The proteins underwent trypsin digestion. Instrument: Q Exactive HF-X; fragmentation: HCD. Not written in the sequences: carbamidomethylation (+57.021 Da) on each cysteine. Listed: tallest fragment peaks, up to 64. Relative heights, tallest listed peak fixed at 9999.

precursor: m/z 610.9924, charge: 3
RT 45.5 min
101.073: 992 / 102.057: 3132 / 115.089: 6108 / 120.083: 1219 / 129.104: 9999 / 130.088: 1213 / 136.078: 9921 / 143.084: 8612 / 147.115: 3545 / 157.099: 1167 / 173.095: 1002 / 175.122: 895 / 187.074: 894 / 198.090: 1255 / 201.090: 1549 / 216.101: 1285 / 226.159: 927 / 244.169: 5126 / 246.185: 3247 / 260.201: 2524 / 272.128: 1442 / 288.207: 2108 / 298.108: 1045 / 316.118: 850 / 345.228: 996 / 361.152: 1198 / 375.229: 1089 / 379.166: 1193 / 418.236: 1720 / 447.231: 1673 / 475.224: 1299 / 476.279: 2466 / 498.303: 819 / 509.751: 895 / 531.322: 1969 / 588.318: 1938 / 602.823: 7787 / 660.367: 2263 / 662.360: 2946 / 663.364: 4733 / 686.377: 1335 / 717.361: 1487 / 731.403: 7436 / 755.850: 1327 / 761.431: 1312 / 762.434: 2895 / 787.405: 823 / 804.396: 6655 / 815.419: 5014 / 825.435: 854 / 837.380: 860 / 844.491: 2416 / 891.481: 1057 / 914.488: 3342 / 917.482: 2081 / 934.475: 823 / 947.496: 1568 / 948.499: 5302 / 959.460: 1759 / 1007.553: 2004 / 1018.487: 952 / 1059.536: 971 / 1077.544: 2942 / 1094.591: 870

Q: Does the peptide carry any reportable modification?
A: No modifications to list.

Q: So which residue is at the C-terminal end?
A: Arginine (R)

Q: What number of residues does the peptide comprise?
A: Its length is 16 residues.

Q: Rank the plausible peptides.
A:
- LREMGVEVISENEGLR (99%)

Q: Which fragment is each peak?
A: {"imm. E": 102.057, "y1": 175.122, "y2": 288.207, "y3": 345.228, "y5": 588.318, "b6": 686.377, "y6": 717.361, "y7": 804.396, "b7": 815.419, "b8": 914.488, "y8": 917.482}
Probably co-isolated: AAEGEVWTDLK, charge 2, m/z 609.81; its peaks: b2 143.084, y1 147.115, y2 260.201, b3 272.128, y3 375.229, y4 476.279, y5 662.360, y6 761.431, y8 947.496